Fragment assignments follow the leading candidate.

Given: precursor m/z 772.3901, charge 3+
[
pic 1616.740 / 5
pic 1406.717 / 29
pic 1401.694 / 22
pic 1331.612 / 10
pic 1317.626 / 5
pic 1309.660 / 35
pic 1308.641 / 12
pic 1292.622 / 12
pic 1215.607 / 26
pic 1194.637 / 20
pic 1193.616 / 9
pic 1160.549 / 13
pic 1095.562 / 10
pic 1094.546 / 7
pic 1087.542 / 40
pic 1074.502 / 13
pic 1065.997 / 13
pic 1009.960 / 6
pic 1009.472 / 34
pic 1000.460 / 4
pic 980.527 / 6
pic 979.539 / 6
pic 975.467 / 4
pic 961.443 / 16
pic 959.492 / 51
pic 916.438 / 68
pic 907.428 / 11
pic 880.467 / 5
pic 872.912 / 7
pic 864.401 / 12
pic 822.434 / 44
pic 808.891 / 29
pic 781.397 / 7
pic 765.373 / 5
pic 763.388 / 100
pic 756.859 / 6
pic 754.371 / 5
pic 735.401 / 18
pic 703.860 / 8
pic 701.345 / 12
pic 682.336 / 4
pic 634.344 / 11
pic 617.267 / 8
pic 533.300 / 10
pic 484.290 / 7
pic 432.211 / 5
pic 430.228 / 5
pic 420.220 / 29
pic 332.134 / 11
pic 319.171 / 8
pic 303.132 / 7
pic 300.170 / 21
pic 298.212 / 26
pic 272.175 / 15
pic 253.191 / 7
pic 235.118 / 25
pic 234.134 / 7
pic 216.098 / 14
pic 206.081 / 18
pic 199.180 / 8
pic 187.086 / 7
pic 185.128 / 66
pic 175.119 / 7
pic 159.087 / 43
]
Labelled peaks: y1 at 175.119 | y3 at 319.171 | y4 at 420.220 | y5 at 533.300 | y6 at 634.344 | y7 at 735.401 | y8 at 822.434 | y9 at 959.492 | y10 at 1087.542 | y11 at 1215.607 | y12 at 1401.694 | y12^2 at 701.345 | y13^2 at 765.373 | y14^2 at 808.891 | y15^2 at 872.912 | y16^2 at 916.438 | y17^2 at 1009.472 | b2 at 185.128 | b3 at 298.212 | b4 at 484.290 | y13-NH3^2 at 756.859 | y15-NH3^2 at 864.401 | y16-H2O^2 at 907.428 | y17-H2O^2 at 1000.460 | internal SQ at 216.098 | internal LW-CO at 272.175 | internal LW at 300.170 | internal SQS at 303.132
Match: AILWSQSQWQQHSTTITSGR
Probability: 0.99
Next best: none
Elemental formula: C101H155N31O32; Error: +1.3 ppm; Matched intensity: 55%; Bond coverage: 17 of 19; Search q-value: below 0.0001; Source protein: Uncharacterized protein (SMACR_00179, A0A8S9A734); Location: 46-65; Species: Sordaria macrospora; Precursor neutral mass: 2314.148 Da; Stretches of unproven order: A1-I2, S18-G19

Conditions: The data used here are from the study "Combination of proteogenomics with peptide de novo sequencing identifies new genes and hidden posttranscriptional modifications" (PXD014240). The sample was taken from Sordaria macrospora. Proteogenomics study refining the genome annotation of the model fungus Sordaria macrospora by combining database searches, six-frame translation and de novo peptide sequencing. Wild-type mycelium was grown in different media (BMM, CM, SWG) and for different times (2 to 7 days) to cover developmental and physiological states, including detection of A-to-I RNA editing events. The sample: strain: R19027 (wild type); genotype: wild type; genome: PRJNA391581; material: mycelium; time: 7 days; medium: BMM liquid medium; method: trypsin digestion, pH 8. Enzyme: trypsin.